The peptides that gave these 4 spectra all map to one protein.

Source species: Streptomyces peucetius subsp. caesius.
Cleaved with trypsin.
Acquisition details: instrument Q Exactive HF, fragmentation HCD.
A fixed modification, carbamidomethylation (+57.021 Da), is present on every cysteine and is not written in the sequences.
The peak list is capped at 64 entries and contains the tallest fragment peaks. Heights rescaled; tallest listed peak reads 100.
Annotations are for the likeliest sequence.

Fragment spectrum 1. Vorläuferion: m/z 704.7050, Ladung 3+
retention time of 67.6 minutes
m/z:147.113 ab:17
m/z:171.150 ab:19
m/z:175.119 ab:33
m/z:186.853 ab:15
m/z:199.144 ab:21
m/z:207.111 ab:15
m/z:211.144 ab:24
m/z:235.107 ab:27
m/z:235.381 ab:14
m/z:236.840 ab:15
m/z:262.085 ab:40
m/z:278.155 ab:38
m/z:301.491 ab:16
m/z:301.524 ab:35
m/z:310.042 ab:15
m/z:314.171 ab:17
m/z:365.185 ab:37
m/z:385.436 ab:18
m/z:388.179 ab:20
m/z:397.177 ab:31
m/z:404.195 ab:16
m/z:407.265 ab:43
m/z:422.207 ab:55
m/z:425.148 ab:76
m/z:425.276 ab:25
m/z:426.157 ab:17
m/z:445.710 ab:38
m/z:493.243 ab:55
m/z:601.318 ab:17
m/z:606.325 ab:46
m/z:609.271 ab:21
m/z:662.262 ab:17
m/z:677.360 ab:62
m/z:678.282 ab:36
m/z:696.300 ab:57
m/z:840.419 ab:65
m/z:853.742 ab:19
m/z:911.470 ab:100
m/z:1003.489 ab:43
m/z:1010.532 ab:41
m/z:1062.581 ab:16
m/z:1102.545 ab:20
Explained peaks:
* 147.11 = y1
* 171.15 = internal VV-CO
* 199.14 = internal VV
* 207.11 = internal AY-CO
* 211.14 = internal PL
* 235.11 = internal AY
* 262.09 = b2
* 278.16 = y2
* 365.19 = y3
* 404.20 = y4-H2O
* 407.27 = internal PPLV
* 422.21 = y4
* 425.15 = b3
* 493.24 = y5
* 606.33 = y6
* 609.27 = b5
* 677.36 = y7
* 678.28 = b6-H2O
* 696.30 = b6
* 840.42 = y8
* 911.47 = y9
* 1003.49 = b9
* 1010.53 = y10
* 1102.55 = b10
Proposed sequence: M(+15.99)NYLASPPLVVAYALAGSMK [secure]

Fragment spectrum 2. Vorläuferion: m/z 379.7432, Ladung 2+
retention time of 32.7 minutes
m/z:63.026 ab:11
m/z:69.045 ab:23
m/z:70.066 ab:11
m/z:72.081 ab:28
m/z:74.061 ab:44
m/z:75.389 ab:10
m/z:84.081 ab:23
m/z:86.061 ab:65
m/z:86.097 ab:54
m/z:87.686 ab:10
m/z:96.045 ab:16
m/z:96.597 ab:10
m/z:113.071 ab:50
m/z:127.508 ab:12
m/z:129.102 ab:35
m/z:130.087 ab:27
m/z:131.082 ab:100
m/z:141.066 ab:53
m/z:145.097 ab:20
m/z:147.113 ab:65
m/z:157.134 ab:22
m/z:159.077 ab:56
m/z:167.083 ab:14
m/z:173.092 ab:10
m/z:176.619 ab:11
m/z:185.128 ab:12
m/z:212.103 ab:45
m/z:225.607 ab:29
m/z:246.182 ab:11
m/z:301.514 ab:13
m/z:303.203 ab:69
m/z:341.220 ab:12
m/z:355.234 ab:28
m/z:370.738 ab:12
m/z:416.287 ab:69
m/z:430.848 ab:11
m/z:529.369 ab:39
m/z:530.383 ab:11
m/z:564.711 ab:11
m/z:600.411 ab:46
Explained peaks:
* 72.08 = imm(V)
* 74.06 = imm(T)
* 84.08 = imm(K-NH3)
* 86.10 = imm(L/I)
* 129.10 = y1-H2O
* 130.09 = y1-NH3
* 131.08 = a2
* 141.07 = b2-H2O
* 145.10 = internal TA-CO
* 147.11 = y1
* 157.13 = internal AL-CO
* 159.08 = b2
* 173.09 = internal TA
* 185.13 = internal AL
* 212.10 = b3-H2O
* 246.18 = y2
* 303.20 = y3
* 355.23 = internal ALLG
* 370.74 = parent-H2O 2+
* 416.29 = y4
* 529.37 = y5
* 600.41 = y6
Proposed sequence: GTALLGVK [secure]

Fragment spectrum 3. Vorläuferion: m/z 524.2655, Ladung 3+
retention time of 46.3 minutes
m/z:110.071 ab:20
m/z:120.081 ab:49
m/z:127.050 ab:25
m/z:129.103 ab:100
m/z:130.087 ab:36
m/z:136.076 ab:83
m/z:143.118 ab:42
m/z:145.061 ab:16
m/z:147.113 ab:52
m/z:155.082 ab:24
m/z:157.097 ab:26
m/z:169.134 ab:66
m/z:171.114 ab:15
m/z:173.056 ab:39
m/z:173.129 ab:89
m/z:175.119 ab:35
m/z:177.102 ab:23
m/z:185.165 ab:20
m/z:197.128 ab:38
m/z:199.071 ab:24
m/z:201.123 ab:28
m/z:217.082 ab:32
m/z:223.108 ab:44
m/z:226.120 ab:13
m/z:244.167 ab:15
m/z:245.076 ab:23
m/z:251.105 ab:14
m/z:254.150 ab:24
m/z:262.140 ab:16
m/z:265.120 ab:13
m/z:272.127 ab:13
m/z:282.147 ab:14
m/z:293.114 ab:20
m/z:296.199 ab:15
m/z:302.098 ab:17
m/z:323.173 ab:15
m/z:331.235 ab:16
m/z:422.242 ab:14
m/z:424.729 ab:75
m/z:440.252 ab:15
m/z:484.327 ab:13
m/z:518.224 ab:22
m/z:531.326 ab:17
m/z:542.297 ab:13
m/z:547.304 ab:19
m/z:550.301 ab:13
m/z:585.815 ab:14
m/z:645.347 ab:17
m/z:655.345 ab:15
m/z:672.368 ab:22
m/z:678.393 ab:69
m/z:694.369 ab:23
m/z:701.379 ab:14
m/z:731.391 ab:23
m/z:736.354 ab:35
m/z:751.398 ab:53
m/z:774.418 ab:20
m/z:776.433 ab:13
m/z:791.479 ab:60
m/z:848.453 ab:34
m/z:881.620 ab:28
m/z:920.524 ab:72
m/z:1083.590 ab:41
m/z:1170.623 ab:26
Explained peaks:
* 120.08 = imm(F)
* 129.10 = a2
* 130.09 = y1-NH3
* 136.08 = imm(Y)
* 147.11 = y1
* 157.10 = b2
* 262.14 = y2
* 272.13 = b3
* 302.10 = internal GDE
* 531.33 = y4
* 542.30 = y8 2+
* 585.82 = y9 2+
* 678.39 = y5
* 736.35 = y12 2+
* 791.48 = y6
* 920.52 = y7
* 1083.59 = y8
* 1170.62 = y9
Proposed sequence: VGDESYEIFRLDK [secure]

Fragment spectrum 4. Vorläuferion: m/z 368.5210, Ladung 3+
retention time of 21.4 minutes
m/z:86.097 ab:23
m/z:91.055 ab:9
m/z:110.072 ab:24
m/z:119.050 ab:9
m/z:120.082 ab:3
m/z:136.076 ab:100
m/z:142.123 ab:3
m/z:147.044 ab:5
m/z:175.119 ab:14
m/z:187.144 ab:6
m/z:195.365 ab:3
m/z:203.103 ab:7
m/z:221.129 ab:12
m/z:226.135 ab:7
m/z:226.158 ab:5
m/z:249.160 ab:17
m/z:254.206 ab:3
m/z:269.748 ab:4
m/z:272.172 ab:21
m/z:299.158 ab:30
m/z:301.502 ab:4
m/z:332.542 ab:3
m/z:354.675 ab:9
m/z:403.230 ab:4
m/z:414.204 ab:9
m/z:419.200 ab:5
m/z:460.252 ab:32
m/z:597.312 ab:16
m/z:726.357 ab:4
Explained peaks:
* 86.10 = imm(L/I)
* 110.07 = imm(H)
* 136.08 = imm(Y)
* 175.12 = y1
* 249.16 = a2
* 299.16 = y5 2+
* 354.68 = y6-H2O 2+
* 403.23 = y3
* 414.20 = y7 2+
* 460.25 = y4
* 597.31 = y5
* 726.36 = y6
Proposed sequence: YLTEHGVER [secure]

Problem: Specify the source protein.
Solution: Aconitate hydratase (acnA, A0ABY6IE04).

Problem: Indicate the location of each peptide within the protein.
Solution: VGDESYEIFRLDK (19-31), MNYLASPPLVVAYALAGSMK (562-581), YLTEHGVER (709-717), GTALLGVK (803-810).

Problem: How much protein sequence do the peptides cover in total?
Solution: covered=50; length=910 residues; coverage=5%